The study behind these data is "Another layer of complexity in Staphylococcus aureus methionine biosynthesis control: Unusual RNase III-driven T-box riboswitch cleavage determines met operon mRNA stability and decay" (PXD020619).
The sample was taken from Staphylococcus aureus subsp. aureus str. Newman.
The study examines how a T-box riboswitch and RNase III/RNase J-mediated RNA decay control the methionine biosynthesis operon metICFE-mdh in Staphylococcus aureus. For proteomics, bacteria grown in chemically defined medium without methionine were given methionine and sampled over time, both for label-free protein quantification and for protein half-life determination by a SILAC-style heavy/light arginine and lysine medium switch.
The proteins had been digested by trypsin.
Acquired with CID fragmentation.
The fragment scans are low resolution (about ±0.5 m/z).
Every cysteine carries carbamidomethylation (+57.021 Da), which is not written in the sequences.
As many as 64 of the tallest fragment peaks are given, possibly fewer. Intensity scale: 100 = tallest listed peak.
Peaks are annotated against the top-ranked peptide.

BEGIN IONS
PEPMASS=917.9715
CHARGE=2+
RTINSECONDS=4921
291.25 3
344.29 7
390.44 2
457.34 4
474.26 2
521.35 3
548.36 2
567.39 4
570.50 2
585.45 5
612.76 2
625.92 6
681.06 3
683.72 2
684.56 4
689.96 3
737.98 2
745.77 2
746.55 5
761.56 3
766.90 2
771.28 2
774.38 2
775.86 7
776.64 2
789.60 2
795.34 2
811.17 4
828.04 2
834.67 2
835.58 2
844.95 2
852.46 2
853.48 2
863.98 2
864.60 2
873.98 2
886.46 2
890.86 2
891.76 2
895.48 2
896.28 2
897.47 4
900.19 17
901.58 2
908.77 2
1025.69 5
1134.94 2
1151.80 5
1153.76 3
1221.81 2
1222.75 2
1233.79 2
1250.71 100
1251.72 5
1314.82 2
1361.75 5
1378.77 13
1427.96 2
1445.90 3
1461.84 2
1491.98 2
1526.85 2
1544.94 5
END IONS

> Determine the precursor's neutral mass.
1833.928 Da = 2 × (m/z − 1.00728).

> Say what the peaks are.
{"291.25": "y3", "521.35": "y5", "684.56": "y6", "897.47": "y8", "1025.69": "y9", "1153.76": "y10", "1250.71": "y11", "625.92": "y11²⁺", "1378.77": "y12", "689.96": "y12²⁺", "746.55": "y13²⁺", "811.17": "y14²⁺", "344.29": "b3", "457.34": "b4", "585.45": "b5", "1151.80": "b10", "1314.82": "b11", "1445.90": "b12", "1544.94": "b13", "1233.79": "y11-NH3", "1361.75": "y12-NH3", "567.39": "b5-H2O", "1526.85": "b13-H2O", "1251.72": "y11+i"}

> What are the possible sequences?
TLEIQPQQNVYMVSGK
Est. probability: 0.99

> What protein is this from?
ATP-dependent zinc metalloprotease FtsH (ftsH, A0A0H3KEJ6), residues 51 to 66.

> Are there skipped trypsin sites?
No.

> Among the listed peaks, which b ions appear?
b3, b4, b5, b10, b11, b12 and b13.

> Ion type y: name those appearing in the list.
y3, y5, y6, y8, y9, y10, y11, y12, y13 and y14.